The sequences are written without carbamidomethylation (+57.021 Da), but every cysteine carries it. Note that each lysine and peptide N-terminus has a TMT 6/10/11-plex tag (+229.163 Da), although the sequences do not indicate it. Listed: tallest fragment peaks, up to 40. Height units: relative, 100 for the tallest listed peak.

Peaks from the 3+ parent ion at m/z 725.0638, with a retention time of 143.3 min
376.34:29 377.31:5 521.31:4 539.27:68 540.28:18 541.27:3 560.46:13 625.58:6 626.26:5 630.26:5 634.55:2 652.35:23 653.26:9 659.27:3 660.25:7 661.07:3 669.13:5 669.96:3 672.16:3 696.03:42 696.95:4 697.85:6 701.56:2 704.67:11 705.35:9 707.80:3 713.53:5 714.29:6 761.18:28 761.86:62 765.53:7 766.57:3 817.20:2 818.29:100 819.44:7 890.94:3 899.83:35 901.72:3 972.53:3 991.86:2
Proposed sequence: GLDGGGSAQFMSALLYK 90%
PTMs: only the fixed ones | Formula: C92[13C]8H159N21[15N]2O28S | Calculated monoisotopic mass: 2172.1655 Da | Precursor error: +1.9 ppm | Explained intensity: 78% | Backbone bonds with an ion: 6 of 16 | Organism: Paratrimastix pyriformis | Neutral mass: 2172.170 Da | Stretches of unproven order: G1-Q9, M11-A13
Fragment annotation:
376.34 29 y(1)
377.31 5 y(1)+i
521.31 4 y(2)-H2O
539.27 68 y(2)
540.28 18 y(2)+i
541.27 3 ?
560.46 13 b(10)^2
625.58 6 ?
626.26 5 ?
630.26 5 ?
634.55 2 ?
652.35 23 y(3)
653.26 9 y(3)+i
659.27 3 ?
660.25 7 ?
661.07 3 ?
669.13 5 ?
669.96 3 ?
672.16 3 ?
696.03 42 b(13)-H2O^2
696.95 4 ?
697.85 6 ?
701.56 2 ?
704.67 11 b(13)^2
705.35 9 ?
707.80 3 ?
713.53 5 ?
714.29 6 ?
761.18 28 ?
761.86 62 b(14)^2
765.53 7 y(4)
766.57 3 y(4)+i
817.20 2 ?
818.29 100 b(15)^2
819.44 7 ?
890.94 3 ?
899.83 35 b(16)^2
901.72 3 ?
972.53 3 b(9)
991.86 2 ?

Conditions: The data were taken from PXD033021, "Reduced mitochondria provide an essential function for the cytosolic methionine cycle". Taxon: Paratrimastix pyriformis. Sample conditions: material: cells; tmt channels: differential centrifugation subcellular fractions (LOPIT). The digestion used trypsin. Fragmentation by CID; spectra measured on Orbitrap Fusion. Fragment tolerance: 0.5 m/z.